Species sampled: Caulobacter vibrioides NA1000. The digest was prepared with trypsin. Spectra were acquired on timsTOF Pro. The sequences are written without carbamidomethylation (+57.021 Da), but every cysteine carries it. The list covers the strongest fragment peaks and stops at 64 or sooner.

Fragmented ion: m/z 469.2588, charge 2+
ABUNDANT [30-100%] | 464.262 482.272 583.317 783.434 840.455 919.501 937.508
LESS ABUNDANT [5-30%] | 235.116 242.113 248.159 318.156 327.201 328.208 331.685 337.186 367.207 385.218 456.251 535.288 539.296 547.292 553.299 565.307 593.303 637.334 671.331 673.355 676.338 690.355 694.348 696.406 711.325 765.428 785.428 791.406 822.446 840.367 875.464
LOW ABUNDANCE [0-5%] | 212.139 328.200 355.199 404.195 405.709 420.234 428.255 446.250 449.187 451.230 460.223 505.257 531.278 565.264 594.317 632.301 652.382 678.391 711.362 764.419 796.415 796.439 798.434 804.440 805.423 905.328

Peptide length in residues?
9 amino acid residues.

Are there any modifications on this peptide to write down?
No, none.

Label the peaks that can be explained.
242.113 b_3
248.159 y_2
327.201 a_4
337.186 b_4-H2O
355.199 b_4
367.207 y_3-H2O
385.218 y_3
456.251 b_5
464.262 y_4-H2O
482.272 y_4
535.288 b_6-H2O
553.299 b_6
565.307 y_5-H2O
583.317 y_5
678.391 y_6-H2O
690.355 b_7
696.406 y_6
765.428 y_7-H2O
783.434 y_7
791.406 b_8
822.446 y_8-H2O
840.455 y_8
937.508 p

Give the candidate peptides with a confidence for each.
PGSITPHTK
Certainty: 0.99